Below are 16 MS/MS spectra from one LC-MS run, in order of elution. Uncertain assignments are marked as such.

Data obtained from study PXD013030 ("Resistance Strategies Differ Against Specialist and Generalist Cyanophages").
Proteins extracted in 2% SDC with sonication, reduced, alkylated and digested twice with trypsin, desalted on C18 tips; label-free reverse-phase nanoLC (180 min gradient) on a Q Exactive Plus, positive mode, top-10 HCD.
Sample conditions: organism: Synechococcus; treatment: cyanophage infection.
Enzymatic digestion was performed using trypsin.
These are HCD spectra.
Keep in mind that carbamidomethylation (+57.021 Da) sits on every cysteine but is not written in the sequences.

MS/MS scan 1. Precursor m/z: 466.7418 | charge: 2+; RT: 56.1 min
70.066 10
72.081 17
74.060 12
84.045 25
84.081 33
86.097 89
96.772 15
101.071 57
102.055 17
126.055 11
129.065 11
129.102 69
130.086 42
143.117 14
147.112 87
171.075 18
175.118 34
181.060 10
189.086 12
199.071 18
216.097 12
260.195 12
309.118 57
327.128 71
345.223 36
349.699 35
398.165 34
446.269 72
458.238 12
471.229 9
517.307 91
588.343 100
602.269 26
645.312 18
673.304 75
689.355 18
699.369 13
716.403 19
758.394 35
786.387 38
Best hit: ESQAATGLR
Match confidence: confident
Peak assignments: y6 588.343, y5 517.307, Imm-L/I 86.097, y4 446.269, b3-H2O 327.128, Imm-Q 101.071, y3 345.223, y7-H2O²⁺ 349.699, b4-H2O 398.165, y1 175.118, Imm-E-H2O 84.045, y7 716.403, b2-H2O 199.071, a1 102.055, y7-NH3 699.369, internal SQ 216.097, a2 189.086, Imm-T 74.060
Apparently also in the isolation window: RQEGMALK (2+, m/z 466.75): y1 147.112, y2 260.195, b4 471.229, b5 602.269, b6 673.304, b7 786.387

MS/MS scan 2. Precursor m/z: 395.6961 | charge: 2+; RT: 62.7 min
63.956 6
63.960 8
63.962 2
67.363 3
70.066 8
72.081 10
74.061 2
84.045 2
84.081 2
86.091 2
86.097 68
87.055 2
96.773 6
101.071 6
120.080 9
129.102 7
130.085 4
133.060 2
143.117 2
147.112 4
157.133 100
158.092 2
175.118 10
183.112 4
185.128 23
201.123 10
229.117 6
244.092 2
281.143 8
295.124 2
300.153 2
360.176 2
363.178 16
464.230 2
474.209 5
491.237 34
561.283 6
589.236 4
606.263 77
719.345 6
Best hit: ALDQGMR
Match confidence: fairly confident
Peak assignments: a2 157.133, y5 606.263, Imm-L/I 86.097, y4 491.237, b2 185.128, y3 363.178, y1 175.118, internal LD-CO 201.123, y6 719.345, internal LD 229.117, Imm-Q 101.071, y4-NH3 474.209, y5-NH3 589.236, internal DQ 244.092, b3 300.153, y1-NH3 158.092, y6²⁺ 360.176, y5-NH3²⁺ 295.124, Imm-Q-NH3 84.045

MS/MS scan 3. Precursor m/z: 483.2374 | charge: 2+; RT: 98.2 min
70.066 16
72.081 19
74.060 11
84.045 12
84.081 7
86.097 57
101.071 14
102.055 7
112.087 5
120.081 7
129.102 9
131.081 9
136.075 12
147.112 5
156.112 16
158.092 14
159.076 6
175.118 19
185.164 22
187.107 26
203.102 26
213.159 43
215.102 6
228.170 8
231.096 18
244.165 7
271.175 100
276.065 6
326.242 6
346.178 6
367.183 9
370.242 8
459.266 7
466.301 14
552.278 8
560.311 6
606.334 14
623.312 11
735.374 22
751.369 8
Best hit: TEEFLNGR
Match confidence: confident
Peak assignments: Imm-L/I 86.097, a2 203.102, y6 735.374, y1 175.118, b2 231.096, y5 606.334, y1-NH3 158.092, Imm-E-H2O 84.045, a1 74.060, Imm-F 120.081, y4 459.266, Imm-E 102.055, y3 346.178, Imm-R-NH3 112.087

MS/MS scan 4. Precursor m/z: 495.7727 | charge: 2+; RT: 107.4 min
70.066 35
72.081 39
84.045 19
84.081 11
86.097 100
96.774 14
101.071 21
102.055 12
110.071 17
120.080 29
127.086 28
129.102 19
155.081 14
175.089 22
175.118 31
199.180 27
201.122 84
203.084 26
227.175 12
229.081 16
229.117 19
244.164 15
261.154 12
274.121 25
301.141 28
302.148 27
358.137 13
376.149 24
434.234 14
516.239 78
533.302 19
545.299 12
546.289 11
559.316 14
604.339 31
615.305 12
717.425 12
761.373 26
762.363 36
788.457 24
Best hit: AMALAVTASR
Match confidence: confident
Peak assignments: Imm-L/I 86.097, Imm-V 72.081, y1 175.118, y6 604.339, b2 203.084, b3 274.121, y8 788.457, a2 175.089, y5 533.302, y4 434.234, y7 717.425

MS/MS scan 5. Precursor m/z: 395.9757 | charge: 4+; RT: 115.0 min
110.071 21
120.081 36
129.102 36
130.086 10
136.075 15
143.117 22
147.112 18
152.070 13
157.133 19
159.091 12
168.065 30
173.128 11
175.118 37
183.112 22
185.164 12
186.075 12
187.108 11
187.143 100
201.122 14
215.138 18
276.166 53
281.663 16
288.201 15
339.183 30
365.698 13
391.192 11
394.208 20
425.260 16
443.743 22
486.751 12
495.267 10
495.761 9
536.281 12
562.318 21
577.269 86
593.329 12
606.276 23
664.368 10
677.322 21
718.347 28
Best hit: LKDQPLVGHMTLTK
Match confidence: fairly confident
Peak assignments: y1-H2O 129.102, y8²⁺ 443.743, Imm-H 110.071, y7²⁺ 394.208, y1 147.112, y6²⁺ 365.698, y5 593.329, y1-NH3 130.086

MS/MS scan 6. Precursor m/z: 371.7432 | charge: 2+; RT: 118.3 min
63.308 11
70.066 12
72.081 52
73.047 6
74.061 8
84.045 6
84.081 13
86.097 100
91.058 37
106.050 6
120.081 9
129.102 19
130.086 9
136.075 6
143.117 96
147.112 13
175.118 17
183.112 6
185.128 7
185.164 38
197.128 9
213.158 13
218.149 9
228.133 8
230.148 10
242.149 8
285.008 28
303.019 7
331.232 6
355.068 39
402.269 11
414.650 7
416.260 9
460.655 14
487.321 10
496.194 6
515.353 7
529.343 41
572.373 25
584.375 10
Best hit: QLAVAIK
Match confidence: fairly confident
Peak assignments: Imm-L/I 86.097, Imm-V 72.081, y1-H2O 129.102, y1 147.112, Imm-K-NH3 84.081, y1-NH3 130.086, b2 242.149, Imm-Q-NH3 84.045, y3 331.232

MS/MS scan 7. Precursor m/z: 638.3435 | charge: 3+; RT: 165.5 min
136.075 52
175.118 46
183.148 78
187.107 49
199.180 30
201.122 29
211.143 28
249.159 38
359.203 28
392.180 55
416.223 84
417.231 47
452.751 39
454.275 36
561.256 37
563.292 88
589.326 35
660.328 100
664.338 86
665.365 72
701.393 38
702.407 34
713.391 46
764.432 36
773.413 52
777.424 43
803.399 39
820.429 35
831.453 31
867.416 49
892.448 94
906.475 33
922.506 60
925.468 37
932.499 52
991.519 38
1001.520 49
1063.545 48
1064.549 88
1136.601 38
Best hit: LLDHNVQLLDYSQLNK
Match confidence: tentative
Peak assignments: Imm-Y 136.075, y7 867.416, b7-NH3 803.399, b7 820.429, y5 589.326, a2 199.180

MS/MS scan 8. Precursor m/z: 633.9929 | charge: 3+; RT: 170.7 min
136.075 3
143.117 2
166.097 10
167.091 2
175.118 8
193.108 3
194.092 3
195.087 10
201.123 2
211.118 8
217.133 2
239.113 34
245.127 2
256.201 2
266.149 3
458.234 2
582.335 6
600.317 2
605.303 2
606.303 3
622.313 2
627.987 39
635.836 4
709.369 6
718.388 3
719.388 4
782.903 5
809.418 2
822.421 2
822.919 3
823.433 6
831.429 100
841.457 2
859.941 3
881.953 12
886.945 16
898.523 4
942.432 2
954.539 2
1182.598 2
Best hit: HTPFFAGYRPQFYIR
Match confidence: confident
Peak assignments: y13²⁺ 831.429, precursor-H2O³⁺ 627.987, b2 239.113, y14²⁺ 881.953, y1 175.118, a2 211.118, y11²⁺ 709.369, y12²⁺ 782.903, y10²⁺ 635.836, y13-NH3²⁺ 822.919, Imm-Y 136.075, internal PF 245.127, internal PF-CO 217.133, y9²⁺ 600.317, y9-NH3 1182.598

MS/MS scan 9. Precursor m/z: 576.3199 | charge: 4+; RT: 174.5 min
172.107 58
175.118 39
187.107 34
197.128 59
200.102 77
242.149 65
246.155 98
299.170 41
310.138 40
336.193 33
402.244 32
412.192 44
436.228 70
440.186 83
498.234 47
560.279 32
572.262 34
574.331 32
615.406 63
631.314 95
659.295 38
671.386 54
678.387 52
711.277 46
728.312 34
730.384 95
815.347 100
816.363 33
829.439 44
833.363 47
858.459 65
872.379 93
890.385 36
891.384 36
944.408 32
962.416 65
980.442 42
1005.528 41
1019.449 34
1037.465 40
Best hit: FPLKPKPEFTGLFEPTAGAVR
Match confidence: fairly confident
Peak assignments: y7 671.386, b12²⁺ 678.387, y1 175.118, y7²⁺ 336.193, y6 574.331, y4 402.244

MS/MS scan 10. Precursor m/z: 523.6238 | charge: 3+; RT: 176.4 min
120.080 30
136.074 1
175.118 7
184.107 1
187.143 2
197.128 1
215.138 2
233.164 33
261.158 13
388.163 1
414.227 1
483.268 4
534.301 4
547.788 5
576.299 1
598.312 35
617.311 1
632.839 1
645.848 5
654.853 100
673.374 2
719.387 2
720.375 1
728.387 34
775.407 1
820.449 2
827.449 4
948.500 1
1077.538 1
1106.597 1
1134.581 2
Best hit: LFLTEQFRPYVR
Match confidence: confident
Peak assignments: y10²⁺ 654.853, y9²⁺ 598.312, y11²⁺ 728.387, a2 233.164, Imm-F 120.080, b2 261.158, y1 175.118, y8²⁺ 547.788, y10-H2O²⁺ 645.848, y4 534.301, y7²⁺ 483.268, y6-NH3 820.449, internal LT-CO 187.143, internal LT 215.138, y5-NH3 673.374, y11-H2O²⁺ 719.387, y7-NH3 948.500, Imm-Y 136.074, y8-NH3 1077.538, internal LT-H2O 197.128

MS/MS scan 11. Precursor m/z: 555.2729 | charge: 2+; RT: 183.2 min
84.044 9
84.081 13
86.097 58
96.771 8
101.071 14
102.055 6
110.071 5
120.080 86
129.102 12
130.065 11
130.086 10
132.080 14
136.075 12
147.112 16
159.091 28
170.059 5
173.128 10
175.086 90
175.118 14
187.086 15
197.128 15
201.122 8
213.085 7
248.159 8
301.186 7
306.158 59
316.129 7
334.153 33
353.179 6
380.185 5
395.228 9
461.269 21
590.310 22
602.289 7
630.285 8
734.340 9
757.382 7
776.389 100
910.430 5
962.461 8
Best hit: FWWESNIK
Match confidence: confident
Peak assignments: y6 776.389, Imm-F 120.080, a2 306.158, Imm-L/I 86.097, b2 334.153, Imm-W 159.091, y5 590.310, y4 461.269, y1 147.112, Imm-K-NH3 84.081, y1-H2O 129.102, y1-NH3 130.086, Imm-E-H2O 84.044, y7 962.461, internal WE 316.129, Imm-E 102.055, y6-NH3²⁺ 380.185

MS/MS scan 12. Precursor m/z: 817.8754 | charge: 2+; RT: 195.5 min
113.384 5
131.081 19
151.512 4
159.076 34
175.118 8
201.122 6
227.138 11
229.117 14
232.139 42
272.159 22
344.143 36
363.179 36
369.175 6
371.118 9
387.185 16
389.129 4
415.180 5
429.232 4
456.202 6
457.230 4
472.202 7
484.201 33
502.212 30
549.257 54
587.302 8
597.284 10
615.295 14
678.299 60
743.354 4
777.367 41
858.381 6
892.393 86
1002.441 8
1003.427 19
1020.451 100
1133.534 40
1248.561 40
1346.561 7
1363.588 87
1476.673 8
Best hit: SAIDDLQDVEWMGR
Match confidence: confident
Peak assignments: y8 1020.451, y11 1363.588, y7 892.393, y5 678.299, y4 549.257, y2 232.139, y6 777.367, y10 1248.561, y9 1133.534, internal IDD 344.143, y3 363.179, b2 159.076, b5-H2O 484.201, b5 502.212, b3 272.159, a2 131.081, y8-NH3 1003.427, b4 387.185, internal ID 229.117, b6 615.295, b6-H2O 597.284, a6 587.302, y8-H2O 1002.441, y12 1476.673, y1 175.118, y11-NH3 1346.561, internal DDLQ 472.202, b8 858.381, b4-H2O 369.175, internal ID-CO 201.122, internal AIDD 415.180, internal IDDL 457.230, b7 743.354

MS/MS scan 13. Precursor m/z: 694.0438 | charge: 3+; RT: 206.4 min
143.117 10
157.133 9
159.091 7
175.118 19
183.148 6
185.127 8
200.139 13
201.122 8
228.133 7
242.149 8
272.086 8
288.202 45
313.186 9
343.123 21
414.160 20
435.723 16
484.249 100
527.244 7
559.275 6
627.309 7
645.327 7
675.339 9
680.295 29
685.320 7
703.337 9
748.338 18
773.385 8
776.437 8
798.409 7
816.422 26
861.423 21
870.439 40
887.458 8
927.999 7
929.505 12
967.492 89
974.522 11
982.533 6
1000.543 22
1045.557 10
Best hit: FGIGGDGVILALPPQGQGDLR
Match confidence: confident
Peak assignments: y9²⁺ 484.249, y9 967.492, y2 288.202, y8 870.439, b9 816.422, b11 1000.543, y1 175.118, y8²⁺ 435.723, b10 929.505, internal LA-CO 157.133, b8 703.337, a8 675.339, y7 773.385, internal LA 185.127, y6 645.327, b9-H2O 798.409, internal GIG 228.133, b11-H2O 982.533

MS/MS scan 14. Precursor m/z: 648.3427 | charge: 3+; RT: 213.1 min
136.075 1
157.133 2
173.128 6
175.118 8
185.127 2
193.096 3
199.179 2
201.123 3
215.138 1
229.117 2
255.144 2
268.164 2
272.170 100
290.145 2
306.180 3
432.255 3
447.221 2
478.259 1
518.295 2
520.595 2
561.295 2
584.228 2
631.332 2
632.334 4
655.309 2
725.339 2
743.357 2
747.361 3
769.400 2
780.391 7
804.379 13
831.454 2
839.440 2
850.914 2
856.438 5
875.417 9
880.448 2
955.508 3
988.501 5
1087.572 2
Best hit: LDATGADVLVLAGDAEAVSR
Match confidence: confident
Peak assignments: y8 804.379, y9 875.417, y1 175.118, y10 988.501, b9 856.438, y6 632.334, b10 955.508, y7 747.361, a2 201.123, y4 432.255, y5 561.295, b2 229.117, b8 743.357, b8-H2O 725.339, y11 1087.572

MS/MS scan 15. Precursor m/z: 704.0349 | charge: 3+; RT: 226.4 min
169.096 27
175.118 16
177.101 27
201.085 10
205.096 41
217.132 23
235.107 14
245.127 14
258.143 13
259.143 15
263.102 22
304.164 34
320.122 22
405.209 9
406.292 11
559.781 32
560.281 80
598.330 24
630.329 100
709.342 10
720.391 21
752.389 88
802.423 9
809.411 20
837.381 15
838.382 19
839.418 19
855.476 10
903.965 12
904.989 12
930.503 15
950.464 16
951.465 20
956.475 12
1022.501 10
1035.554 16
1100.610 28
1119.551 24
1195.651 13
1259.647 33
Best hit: GFVFGVPFPYSM[+15.9949]HNLLLR
Match confidence: fairly confident
Peak assignments: y10²⁺ 630.329, y12²⁺ 752.389, b2 205.096, b3 304.164, y10 1259.647, a2 177.101, y10-CH4SO²⁺ 598.330, y12-CH4SO²⁺ 720.391, y1 175.118, y10-CH4SO 1195.651, y15²⁺ 903.965

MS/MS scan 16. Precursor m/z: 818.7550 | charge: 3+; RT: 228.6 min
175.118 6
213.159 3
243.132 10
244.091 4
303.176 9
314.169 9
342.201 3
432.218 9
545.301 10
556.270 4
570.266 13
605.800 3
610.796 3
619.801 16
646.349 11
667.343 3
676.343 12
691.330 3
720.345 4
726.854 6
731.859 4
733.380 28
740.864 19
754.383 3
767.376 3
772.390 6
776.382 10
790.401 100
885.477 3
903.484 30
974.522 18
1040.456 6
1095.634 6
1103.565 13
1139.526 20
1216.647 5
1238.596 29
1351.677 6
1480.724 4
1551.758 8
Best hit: DQSTVLHSGDVVLEAIGSTIEQR
Match confidence: confident
Peak assignments: y7 790.401, y8 903.484, b12 1238.596, y6 733.380, b11 1139.526, b14²⁺ 740.864, y9 974.522, b12²⁺ 619.801, y10 1103.565, b11²⁺ 570.266, b13²⁺ 676.343, y5 646.349, y4 545.301, b15²⁺ 776.382, internal LE 243.132, y3 432.218, y2 303.176, internal DVV 314.169, b15 1551.758, y7-H2O 772.390, b10 1040.456, b13 1351.677, y1 175.118, y11 1216.647, b2 244.091, b14 1480.724, b14-H2O²⁺ 731.859, b13-H2O²⁺ 667.343, b12-H2O²⁺ 610.796, b15-H2O²⁺ 767.376, internal VLE 342.201, y8-H2O 885.477, internal VL 213.159